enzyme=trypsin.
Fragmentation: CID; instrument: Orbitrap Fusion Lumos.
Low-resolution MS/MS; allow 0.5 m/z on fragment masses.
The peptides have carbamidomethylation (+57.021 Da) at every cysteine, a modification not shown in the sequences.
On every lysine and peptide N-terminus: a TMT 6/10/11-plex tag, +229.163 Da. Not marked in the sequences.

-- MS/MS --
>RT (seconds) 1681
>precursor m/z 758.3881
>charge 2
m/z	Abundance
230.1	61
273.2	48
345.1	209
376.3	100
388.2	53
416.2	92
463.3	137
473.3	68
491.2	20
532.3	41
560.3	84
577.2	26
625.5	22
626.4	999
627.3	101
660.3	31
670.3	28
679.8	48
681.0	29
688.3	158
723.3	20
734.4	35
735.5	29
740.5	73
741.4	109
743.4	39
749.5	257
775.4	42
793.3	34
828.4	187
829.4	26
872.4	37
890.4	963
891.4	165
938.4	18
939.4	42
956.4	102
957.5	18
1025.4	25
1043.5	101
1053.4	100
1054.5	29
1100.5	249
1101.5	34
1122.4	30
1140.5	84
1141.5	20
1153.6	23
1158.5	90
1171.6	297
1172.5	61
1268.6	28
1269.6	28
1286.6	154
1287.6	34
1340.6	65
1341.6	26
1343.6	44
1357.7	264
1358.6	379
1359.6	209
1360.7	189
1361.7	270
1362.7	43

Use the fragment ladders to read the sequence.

The precursor is at m/z 758.3881, its charge is 2+, and its neutral mass is 1514.762 Da.

y ladder (C-terminus first), start = water + proton (19.018):
y1 376.3: +357.3 = K(+229.16)
y2 463.3: +87.0 = S
y3 626.4: +163.1 = Y
y4 741.4: +115.0 = D
y5 828.4: +87.0 = S
y6 956.4: +128.0 = Q
y7 1043.5: +87.1 = S
y8 1100.5: +57.0 = G
y9 1171.6: +71.1 = A
Beyond the last y ion, up to the whole peptide (MH+): 344.2 = D with the terminal +229.16

We read the b series from the N-terminus, starting from a proton (1.007):
b1 345.1: +344.1 = D with the terminal +229.16
b2 416.2: +71.1 = A
b3 473.3: +57.1 = G
b4 560.3: +87.0 = S
b5 688.3: +128.0 = Q
b6 775.4: +87.1 = S
b7 890.4: +115.0 = D
b8 1053.4: +163.0 = Y
b9 1140.5: +87.1 = S
Beyond the last b ion, up to the whole peptide (MH+, less water): 357.3 = K(+229.16)

The matched sequence, DAGSQSDYSK, has a theoretical mass of 1514.762 Da.

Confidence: confident
Peak identities: 376.3: y1; 463.3: y2; 626.4: y3; 741.4: y4; 828.4: y5; 956.4: y6; 1043.5: y7; 1100.5: y8; 1171.6: y9; 345.1: b1; 416.2: b2; 473.3: b3; 560.3: b4; 688.3: b5; 775.4: b6; 890.4: b7; 1053.4: b8; 1140.5: b9; 723.3: y4-H2O; 938.4: y6-H2O; 939.4: y6-NH3; 1153.6: y9-H2O; 670.3: b5-H2O; 872.4: b7-H2O; 1122.4: b9-H2O; 388.2: a2; 532.3: a4; 660.3: a5; 749.5: p-H2O²⁺; 627.3: y3+i; 829.4: y5+i; 891.4: b7+i; 957.5: y6+i; 1054.5: b8+i; 1101.5: y8+i; 1141.5: b9+i; 1172.5: y9+i